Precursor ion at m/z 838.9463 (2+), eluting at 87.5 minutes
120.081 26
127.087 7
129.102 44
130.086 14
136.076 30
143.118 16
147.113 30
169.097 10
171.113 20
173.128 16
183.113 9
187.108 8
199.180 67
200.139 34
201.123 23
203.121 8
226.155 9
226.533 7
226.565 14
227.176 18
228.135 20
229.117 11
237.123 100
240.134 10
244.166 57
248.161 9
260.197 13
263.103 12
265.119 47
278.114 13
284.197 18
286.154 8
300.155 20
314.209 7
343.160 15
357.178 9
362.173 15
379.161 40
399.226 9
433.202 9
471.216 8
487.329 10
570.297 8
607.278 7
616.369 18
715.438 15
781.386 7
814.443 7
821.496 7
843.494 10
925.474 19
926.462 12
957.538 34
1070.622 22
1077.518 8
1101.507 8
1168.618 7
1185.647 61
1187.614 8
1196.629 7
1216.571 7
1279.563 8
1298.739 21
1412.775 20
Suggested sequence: TYNIDLNQVEQVLK
Probability: 0.99
Elemental formula: C74H121N19O25
Theoretical neutral mass: 1675.8781 Da
Error: -0.0 ppm
Backbone bonds with an ion: 11 of 13
Organism: Fervidobacterium pennivorans
Measured neutral mass: 1675.878 Da
Specificity: one end was not made by the enzyme
Interpreted peaks: 147.113 is y1 +K | 260.197 is y2 +L | 487.329 is y4 +QV | 616.369 is y5 +E | 715.438 is y6 +V | 843.494 is y7 +Q | 957.538 is y8 +N | 1070.622 is y9 +L | 1185.647 is y10 +D | 1298.739 is y11 +I | 1412.775 is y12 +N | 265.119 is b2 +TY | 379.161 is b3 +N | 607.278 is b5 +ID | 129.102 is y1-18 | 130.086 is y1-17 | 1168.618 is y10-17 | 237.123 is a2 | 200.139 is internal NI-28 | 201.123 is internal ID-28 | 228.135 is internal NI | 229.117 is internal ID | 278.114 is internal YN | 343.160 is internal NID | 357.178 is internal QVE | 136.076 is imm Y

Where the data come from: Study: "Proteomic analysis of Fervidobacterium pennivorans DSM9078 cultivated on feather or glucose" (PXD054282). The material is from Fervidobacterium pennivorans DSM 9078. Conditions of this sample: strain: DSM 9078; genome: CP003260. Digestion protease: trypsin. These spectra were measured on Orbitrap Exploris 480.